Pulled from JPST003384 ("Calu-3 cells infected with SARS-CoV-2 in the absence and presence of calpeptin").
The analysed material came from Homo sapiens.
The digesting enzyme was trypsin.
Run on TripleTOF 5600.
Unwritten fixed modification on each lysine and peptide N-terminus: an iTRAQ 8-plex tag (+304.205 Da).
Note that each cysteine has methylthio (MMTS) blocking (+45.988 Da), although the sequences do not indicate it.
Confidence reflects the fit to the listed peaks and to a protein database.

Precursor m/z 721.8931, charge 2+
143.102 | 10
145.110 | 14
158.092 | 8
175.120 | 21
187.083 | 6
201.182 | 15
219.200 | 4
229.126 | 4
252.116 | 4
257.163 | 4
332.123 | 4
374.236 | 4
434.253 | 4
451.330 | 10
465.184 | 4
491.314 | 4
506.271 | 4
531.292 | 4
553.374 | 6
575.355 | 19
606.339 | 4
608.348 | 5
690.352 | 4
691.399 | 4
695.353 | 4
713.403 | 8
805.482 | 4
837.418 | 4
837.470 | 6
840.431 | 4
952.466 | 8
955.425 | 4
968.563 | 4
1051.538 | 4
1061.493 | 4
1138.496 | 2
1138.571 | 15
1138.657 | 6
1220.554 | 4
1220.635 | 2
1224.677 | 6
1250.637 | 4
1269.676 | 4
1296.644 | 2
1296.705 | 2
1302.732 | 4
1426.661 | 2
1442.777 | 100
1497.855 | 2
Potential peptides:
1. SVDFDSLTVR | 0.99
Formula: C56[13C]7H103N16[15N]O21 | Monoisotopic mass: 1441.7720 Da | Precursor error: -0.2 ppm | Bonds covered: 5 of 9 | Source protein: CD2-associated protein (CD2AP, Q9Y5K6) | Order not fixed by the main ion series: F4-D5, S6-V9
Fragment matches: 158.092 y1-NH3, 175.120 y1, 257.163 y2-NH3, 491.314 b2, 575.355 y5, 606.339 b3, 952.466 y8, 1051.538 y9, 1250.637 b9-H2O, 1442.777 precursor